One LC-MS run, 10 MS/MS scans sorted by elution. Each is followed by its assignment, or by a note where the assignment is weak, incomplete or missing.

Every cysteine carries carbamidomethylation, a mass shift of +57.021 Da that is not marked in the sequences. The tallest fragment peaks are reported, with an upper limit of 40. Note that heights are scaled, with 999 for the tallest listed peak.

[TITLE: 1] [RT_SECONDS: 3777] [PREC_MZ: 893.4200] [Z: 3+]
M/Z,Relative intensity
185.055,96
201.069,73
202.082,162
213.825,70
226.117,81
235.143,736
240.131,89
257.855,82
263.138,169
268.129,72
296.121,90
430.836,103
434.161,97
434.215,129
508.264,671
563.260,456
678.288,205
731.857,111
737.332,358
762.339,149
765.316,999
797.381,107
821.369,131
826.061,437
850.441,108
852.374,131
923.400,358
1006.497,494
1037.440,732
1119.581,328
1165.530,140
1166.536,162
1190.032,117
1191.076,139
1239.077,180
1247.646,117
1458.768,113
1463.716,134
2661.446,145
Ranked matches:
- SNPSENEEKEAQSQLIKSDEMQR at M+1 - 0.55
- SNPSENEEKEAQ[+0.9840]SQLIKSDEMQR - 0.25
- SNPSENEEKEAQSQ[+0.9840]LIKSDEMQR - 0.05
- SNPSEN[+0.9840]EEKEAQSQLIKSDEMQR - 0.05
Organism: Homo sapiens | Precursor neutral mass: 2677.238 Da (M+1 peak)
Identified fragments (best match):
m/z 765.316: y6
m/z 1006.497: y8
m/z 563.260: y4
m/z 826.061: y21+++
m/z 1119.581: y9
m/z 678.288: y5
m/z 202.082: b2
m/z 434.215: y3
m/z 1247.646: y10
m/z 185.055: b2-NH3

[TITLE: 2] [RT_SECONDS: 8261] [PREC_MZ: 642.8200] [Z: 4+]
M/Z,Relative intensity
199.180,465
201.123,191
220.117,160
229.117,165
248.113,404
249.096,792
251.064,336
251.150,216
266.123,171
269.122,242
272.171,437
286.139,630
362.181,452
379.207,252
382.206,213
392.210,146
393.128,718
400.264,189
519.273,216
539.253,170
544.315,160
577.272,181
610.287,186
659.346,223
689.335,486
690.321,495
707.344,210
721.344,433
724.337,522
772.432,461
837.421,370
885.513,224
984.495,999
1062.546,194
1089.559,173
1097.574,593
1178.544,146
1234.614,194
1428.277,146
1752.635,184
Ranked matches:
- QHIVNDMNPGNLHLFINAYNSR at M+1 - 0.90
Organism: Homo sapiens | Precursor neutral mass: 2567.251 Da (M+1 peak)
Identified fragments:
m/z 984.495: y8
m/z 249.096: b2-NH3
m/z 1097.574: y9
m/z 724.337: y6
m/z 690.321: b6-NH3
m/z 689.335: b6-H2O
m/z 362.181: b3-NH3
m/z 248.113: b2-H2O
m/z 837.421: y7
m/z 379.207: b3
m/z 269.122: NPG internal
m/z 251.150: HI internal
m/z 382.206: PGNL internal
m/z 707.344: b6
m/z 1234.614: y10
m/z 610.287: y5
m/z 266.123: b2
m/z 539.253: y4

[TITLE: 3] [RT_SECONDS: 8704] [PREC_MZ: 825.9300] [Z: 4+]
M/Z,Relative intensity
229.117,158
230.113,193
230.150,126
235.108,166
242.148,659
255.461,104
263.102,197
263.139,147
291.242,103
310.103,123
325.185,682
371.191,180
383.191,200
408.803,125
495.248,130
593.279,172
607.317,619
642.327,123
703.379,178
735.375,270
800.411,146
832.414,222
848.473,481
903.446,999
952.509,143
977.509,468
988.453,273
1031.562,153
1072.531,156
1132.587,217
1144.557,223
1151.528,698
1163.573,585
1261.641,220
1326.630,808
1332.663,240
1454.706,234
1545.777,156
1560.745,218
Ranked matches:
- IQELQNEKETLATQLDLAETKAESEQLAR at M+1 - 0.90
Organism: Homo sapiens | Precursor neutral mass: 3299.691 Da (M+1 peak)
Identified fragments:
m/z 903.446: y8
m/z 242.148: b2
m/z 607.317: b10++
m/z 1332.663: y12
m/z 832.414: y7
m/z 1261.641: y11
m/z 1132.587: y10
m/z 371.191: b3
m/z 703.379: y6
m/z 1031.562: y9

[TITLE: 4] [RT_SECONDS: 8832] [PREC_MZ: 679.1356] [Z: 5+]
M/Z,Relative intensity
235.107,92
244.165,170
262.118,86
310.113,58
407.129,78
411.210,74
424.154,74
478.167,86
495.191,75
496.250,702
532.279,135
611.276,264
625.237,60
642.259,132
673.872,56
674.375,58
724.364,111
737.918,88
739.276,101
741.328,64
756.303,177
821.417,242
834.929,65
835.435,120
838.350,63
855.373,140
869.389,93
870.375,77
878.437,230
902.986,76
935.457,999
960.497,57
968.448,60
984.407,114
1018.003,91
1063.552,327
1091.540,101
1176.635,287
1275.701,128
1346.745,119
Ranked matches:
- ILNN[+0.9840]GHAFNVEFDDSQDKAVLKGGPLDGTYR - 0.70
- ILN[+0.9840]NGHAFNVEFDDSQDKAVLKGGPLDGTYR - 0.15
- ILNNGHAFN[+0.9840]VEFDDSQDKAVLKGGPLDGTYR - 0.15
Organism: Homo sapiens | Precursor neutral mass: 3390.642 Da
Identified fragments (best match):
m/z 935.457: y9
m/z 496.250: y4
m/z 1063.552: y10
m/z 1176.635: y11
m/z 611.276: y5
m/z 821.417: y7
m/z 878.437: y8
m/z 532.279: y10++
m/z 1275.701: y12
m/z 1346.745: y13
m/z 724.364: y6
m/z 1091.540: y20++
m/z 1018.003: y19++
m/z 737.918: y14++
m/z 262.118: FN internal
m/z 902.986: y17++
m/z 424.154: NN[+0.9840]GH internal
m/z 411.210: y7++
m/z 674.375: y13++ isotope
m/z 310.113: N[+0.9840]GH internal
m/z 960.497: y18++
m/z 673.872: y13++

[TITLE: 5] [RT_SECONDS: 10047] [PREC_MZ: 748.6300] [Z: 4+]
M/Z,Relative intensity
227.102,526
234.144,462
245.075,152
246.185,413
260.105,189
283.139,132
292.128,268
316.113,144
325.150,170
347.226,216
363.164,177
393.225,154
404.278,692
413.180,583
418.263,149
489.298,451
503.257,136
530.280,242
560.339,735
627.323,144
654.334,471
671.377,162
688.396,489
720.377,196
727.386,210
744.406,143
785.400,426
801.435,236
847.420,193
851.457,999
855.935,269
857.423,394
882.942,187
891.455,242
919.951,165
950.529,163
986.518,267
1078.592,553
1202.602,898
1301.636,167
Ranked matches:
- AVGKEELGKNINADEAAAMGAVYQAAALSK at M+1 - 0.85
- anything else - 0.15
Organism: Homo sapiens | Precursor neutral mass: 2990.491 Da (M+1 peak)
Identified fragments:
m/z 851.457: y8
m/z 560.339: y6
m/z 1078.592: y11
m/z 688.396: y7
m/z 234.144: y2
m/z 489.298: y5
m/z 855.935: b17++
m/z 292.128: YQ internal
m/z 891.455: b18++
m/z 347.226: y3
m/z 727.386: b7
m/z 720.377: b14++
m/z 847.420: b17-NH3++
m/z 260.105: AMG internal
m/z 882.942: b18-NH3++
m/z 363.164: YQA internal
m/z 950.529: y9
m/z 671.377: y7-NH3
m/z 245.075: DE internal
m/z 418.263: y4
m/z 316.113: ADE internal

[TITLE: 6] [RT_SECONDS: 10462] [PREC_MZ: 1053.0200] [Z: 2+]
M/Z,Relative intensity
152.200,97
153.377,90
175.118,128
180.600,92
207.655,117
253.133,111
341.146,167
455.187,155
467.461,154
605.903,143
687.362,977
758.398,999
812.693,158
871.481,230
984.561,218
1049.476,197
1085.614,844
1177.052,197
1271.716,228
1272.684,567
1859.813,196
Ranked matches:
- YNPENNTWTLIAPMNVAR at M+1 - 0.85
- anything else - 0.15
Organism: Homo sapiens | Precursor neutral mass: 2104.025 Da (M+1 peak)
Identified fragments:
m/z 758.398: y7
m/z 687.362: y6
m/z 1085.614: y10
m/z 871.481: y8
m/z 984.561: y9
m/z 341.146: NPE internal
m/z 455.187: NPEN internal
m/z 175.118: y1

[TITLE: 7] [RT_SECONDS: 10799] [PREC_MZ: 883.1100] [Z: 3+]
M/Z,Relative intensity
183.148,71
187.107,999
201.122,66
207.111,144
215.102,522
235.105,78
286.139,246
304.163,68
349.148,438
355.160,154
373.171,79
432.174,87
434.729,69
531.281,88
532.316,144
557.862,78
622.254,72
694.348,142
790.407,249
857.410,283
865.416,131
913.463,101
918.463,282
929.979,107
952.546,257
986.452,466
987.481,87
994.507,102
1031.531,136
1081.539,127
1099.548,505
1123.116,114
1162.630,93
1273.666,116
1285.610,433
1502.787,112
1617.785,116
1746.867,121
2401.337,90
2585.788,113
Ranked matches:
- DVASLSSQ[+0.9840]LQDTQELLQEETRQK - 0.45
- DVASLSSQLQDTQELLQEETRQK at M+1 - 0.35
- DVASLSSQLQ[+0.9840]DTQELLQEETRQK - 0.10
Organism: Homo sapiens | Precursor neutral mass: 2646.308 Da
Identified fragments (best match):
m/z 187.107: a2
m/z 215.102: b2
m/z 918.463: y7
m/z 790.407: y6
m/z 286.139: b3
m/z 355.160: b4-H2O
m/z 532.316: y4
m/z 1031.531: y8
m/z 1081.539: y18++
m/z 1273.666: y10
m/z 1617.785: y13
m/z 1502.787: y12
m/z 929.979: y15++
m/z 994.507: y16++
m/z 373.171: b4
m/z 201.122: SL internal

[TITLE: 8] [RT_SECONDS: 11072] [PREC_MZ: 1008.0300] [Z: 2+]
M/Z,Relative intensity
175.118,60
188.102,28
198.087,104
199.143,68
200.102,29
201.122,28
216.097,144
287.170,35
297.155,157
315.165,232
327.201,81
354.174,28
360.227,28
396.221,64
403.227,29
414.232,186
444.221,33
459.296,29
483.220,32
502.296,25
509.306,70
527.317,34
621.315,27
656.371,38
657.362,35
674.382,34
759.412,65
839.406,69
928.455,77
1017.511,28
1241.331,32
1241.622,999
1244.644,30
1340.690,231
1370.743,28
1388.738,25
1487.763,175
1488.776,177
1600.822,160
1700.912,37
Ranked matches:
- NTVVLFVPQQEAWVVER at M+1 - 0.90
Organism: Homo sapiens | Precursor neutral mass: 2014.045 Da (M+1 peak)
Identified fragments:
m/z 1241.622: y10
m/z 315.165: b3
m/z 1340.690: y11
m/z 414.232: b4
m/z 1488.776: y12 isotope
m/z 1487.763: y12
m/z 297.155: b3-H2O
m/z 216.097: b2
m/z 198.087: b2-H2O
m/z 509.306: b5-H2O
m/z 199.143: VV internal
m/z 759.412: y6
m/z 396.221: b4-H2O
m/z 175.118: y1
m/z 656.371: b6-H2O
m/z 287.170: a3
m/z 657.362: b6-NH3
m/z 527.317: b5
m/z 674.382: b6
m/z 483.220: PQQE internal
m/z 459.296: VVLF internal
m/z 403.227: y3
m/z 360.227: VLF internal
m/z 201.122: TV internal
m/z 188.102: a2
m/z 354.174: PQQ internal
m/z 621.315: y10++
m/z 502.296: y4

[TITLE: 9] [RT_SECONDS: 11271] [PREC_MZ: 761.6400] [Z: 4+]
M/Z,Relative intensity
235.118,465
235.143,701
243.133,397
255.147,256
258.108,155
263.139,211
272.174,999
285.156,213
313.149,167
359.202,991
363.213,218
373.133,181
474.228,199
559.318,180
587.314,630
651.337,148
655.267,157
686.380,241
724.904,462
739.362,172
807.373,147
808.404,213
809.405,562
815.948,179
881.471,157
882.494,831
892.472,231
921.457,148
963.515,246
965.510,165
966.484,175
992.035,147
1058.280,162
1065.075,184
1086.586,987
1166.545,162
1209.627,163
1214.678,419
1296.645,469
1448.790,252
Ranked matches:
- WIQDEIEFGYIEAPHKGFPVVLDSPR at M+1 - 0.90
Organism: Homo sapiens | Precursor neutral mass: 3042.531 Da (M+1 peak)
Identified fragments:
m/z 272.174: y2
m/z 359.202: y3
m/z 1086.586: y10
m/z 882.494: y8
m/z 587.314: y5
m/z 235.118: PH internal
m/z 724.904: y13++
m/z 1214.678: y11
m/z 243.133: EI internal
m/z 255.147: y2-NH3
m/z 1448.790: y13
m/z 686.380: y6
m/z 363.213: PHK internal
m/z 285.156: y5-H2O++
m/z 474.228: y4
m/z 1065.075: y19++
m/z 373.133: QDE internal
m/z 815.948: y15-H2O++
m/z 881.471: y16++
m/z 655.267: b5-NH3

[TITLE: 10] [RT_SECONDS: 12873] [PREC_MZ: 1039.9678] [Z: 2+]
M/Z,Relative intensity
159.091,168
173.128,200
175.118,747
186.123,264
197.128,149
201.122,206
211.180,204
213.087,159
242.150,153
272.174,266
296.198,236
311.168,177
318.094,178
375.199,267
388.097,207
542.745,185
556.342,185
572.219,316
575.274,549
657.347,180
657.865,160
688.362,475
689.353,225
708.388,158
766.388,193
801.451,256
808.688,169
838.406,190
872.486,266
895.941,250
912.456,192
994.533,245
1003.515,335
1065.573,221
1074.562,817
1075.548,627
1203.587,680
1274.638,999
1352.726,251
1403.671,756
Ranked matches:
- [+43.0058]-MDNSGKEAEAMALLAEAER - 0.90
Organism: Homo sapiens | Precursor neutral mass: 2077.921 Da
Identified fragments:
m/z 1274.638: y12
m/z 1074.562: y10
m/z 1403.671: y13
m/z 175.118: y1
m/z 1203.587: y11
m/z 575.274: y5
m/z 688.362: y6
m/z 1003.515: y9
m/z 375.199: y3
m/z 872.486: y8
m/z 186.123: GK internal
m/z 801.451: y7
m/z 766.388: y14++
m/z 838.406: y16++

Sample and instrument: Origin (species): Homo sapiens. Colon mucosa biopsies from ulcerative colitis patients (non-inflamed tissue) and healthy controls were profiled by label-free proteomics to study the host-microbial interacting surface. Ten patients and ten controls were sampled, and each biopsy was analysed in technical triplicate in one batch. Protein cleavage by trypsin. Fragmentation type: HCD.